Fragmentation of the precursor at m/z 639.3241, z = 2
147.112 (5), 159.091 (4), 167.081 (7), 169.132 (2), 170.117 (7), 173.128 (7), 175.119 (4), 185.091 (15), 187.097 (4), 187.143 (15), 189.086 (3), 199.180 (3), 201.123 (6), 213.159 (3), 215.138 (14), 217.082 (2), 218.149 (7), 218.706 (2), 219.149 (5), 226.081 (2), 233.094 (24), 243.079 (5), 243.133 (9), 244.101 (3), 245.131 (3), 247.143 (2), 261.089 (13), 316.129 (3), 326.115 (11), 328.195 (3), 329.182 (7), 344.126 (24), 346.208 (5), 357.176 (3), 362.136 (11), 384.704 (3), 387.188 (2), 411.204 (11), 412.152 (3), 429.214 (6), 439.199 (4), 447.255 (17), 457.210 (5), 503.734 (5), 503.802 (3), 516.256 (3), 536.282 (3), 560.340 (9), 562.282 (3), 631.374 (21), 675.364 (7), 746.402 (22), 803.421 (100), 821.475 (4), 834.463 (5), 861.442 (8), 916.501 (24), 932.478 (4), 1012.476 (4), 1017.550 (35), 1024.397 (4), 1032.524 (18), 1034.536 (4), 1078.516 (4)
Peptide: EMTLGDALTQAK - very high, 99%
Modifications: none | Chemical formula: C53H92N14O20S | Theoretical neutral mass: 1276.6333 Da | Mass error: +0.3 ppm | Explained intensity: 65% | Bond coverage: 10 of 11 | Order not shown by the fragments: E1-M2
Fragment annotation: y(1) 147.112, internal TL-CO 187.143, y(2)-NH3 201.123, internal TL 215.138, y(2) 218.149, a(2) 233.094, b(2)-H2O 243.079, b(2) 261.089, y(3)-H2O 328.195, y(3)-NH3 329.182, b(3)-H2O 344.126, y(3) 346.208, internal LGDA 357.176, b(3) 362.136, internal TLGD 387.188, y(4) 447.255, b(4)-H2O 457.210, y(5) 560.340, y(6) 631.374, y(7) 746.402, y(8) 803.421, y(9) 916.501, y(10) 1017.550

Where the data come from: The sample analysed here came from Arabidopsis thaliana. Sample details: strain: PSB-D cell culture; material: cell suspension culture cells. The digesting enzyme was trypsin. Acquired on Q Exactive.